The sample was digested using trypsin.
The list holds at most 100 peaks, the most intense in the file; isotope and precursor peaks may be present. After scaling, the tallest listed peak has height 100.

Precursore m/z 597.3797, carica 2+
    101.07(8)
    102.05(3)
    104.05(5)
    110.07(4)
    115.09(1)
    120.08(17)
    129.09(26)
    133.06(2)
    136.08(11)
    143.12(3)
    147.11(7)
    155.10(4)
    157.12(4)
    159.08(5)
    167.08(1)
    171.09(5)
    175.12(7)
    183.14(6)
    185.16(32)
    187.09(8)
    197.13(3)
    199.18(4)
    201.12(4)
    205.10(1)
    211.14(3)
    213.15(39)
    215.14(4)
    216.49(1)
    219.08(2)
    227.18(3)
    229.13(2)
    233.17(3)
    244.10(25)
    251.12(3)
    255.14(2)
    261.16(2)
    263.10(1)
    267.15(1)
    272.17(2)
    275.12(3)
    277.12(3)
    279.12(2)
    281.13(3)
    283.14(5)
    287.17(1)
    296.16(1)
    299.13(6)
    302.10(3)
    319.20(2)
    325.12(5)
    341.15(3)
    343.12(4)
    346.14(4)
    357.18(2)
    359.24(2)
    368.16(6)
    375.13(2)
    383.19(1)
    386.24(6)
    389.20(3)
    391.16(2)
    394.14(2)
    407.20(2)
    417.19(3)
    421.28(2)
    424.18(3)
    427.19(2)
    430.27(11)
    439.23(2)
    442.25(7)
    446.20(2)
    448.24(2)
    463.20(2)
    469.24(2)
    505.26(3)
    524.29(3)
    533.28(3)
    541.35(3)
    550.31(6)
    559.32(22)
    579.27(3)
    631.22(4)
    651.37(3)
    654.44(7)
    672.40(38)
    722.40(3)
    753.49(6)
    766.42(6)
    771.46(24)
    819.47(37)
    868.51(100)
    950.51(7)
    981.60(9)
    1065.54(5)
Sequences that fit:
* IVIPPLLETAK: firm
Modifications: none; Theoretical neutral mass: 1192.7431 Da; Error: +1.5 ppm; Intensity explained: 28%; Cleavages seen: 6 of 10; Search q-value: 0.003; Neutral mass: 1192.745 Da; Order not fixed by the main ion series: I1-V2, P5-L7, T9-A10
Matched peaks: 147.11 y1 +K, 319.20 y3 +TA, 448.24 y4 +E, 771.46 y7 +PLL, 386.24 y7++, 868.51 y8 +P, 981.60 y9 +I, 201.12 y2-NH3, 185.16 a2, 421.28 int IPPL